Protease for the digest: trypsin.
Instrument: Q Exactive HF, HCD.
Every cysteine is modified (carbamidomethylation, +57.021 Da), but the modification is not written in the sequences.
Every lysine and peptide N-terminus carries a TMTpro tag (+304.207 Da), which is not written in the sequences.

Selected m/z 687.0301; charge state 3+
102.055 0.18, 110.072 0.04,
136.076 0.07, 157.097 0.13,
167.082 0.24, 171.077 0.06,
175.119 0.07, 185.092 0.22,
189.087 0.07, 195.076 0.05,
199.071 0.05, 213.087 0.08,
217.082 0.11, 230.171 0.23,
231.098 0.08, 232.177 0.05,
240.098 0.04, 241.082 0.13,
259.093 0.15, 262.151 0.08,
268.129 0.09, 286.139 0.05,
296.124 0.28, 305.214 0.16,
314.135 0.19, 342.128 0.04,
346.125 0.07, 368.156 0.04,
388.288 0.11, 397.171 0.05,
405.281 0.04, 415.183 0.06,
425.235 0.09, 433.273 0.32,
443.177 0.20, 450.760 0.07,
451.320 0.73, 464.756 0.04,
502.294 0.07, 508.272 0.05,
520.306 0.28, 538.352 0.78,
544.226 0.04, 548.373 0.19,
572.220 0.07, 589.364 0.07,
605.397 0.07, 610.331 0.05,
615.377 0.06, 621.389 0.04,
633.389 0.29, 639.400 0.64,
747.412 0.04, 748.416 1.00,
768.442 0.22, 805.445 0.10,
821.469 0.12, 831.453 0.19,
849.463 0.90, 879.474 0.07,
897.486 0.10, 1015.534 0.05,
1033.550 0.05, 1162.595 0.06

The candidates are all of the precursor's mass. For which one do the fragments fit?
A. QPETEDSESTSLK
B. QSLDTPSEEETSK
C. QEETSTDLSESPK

Option: B; peptide: QSLDTPSEEETSK.

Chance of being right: 99%
Fragment assignments: y1 at 451.320 | y2 at 538.352 | y3 at 639.400 | y4 at 768.442 | y5 at 897.486 | b1 at 433.273 | b2 at 520.306 | b3 at 633.389 | b4 at 748.416 | b5 at 849.463 | b7 at 1033.550 | b8 at 1162.595 | y3-H2O at 621.389 | y5-H2O at 879.474 | b2-H2O at 502.294 | b3-H2O at 615.377 | b5-H2O at 831.453 | b7-H2O at 1015.534 | a1 at 405.281 | a3 at 605.397 | a5 at 821.469 | int. PS-CO at 157.097 | int. PS-H2O at 167.082 | int. TS-H2O at 171.077 | int. PS at 185.092 | int. TS at 189.087 | int. DT-H2O at 199.071 | int. ET-H2O at 213.087 | int. DT at 217.082 | int. ET at 231.098 | int. EE-H2O at 241.082 | int. EE at 259.093 | int. TPS-H2O at 268.129 | int. TPS at 286.139 | int. DTP-H2O at 296.124 | int. DTP at 314.135 | int. SEE at 346.125 | int. TPSE at 415.183 | int. PSEE at 443.177 | int. PSEEE at 572.220 | Imm-E at 102.055 | whole tag at 305.214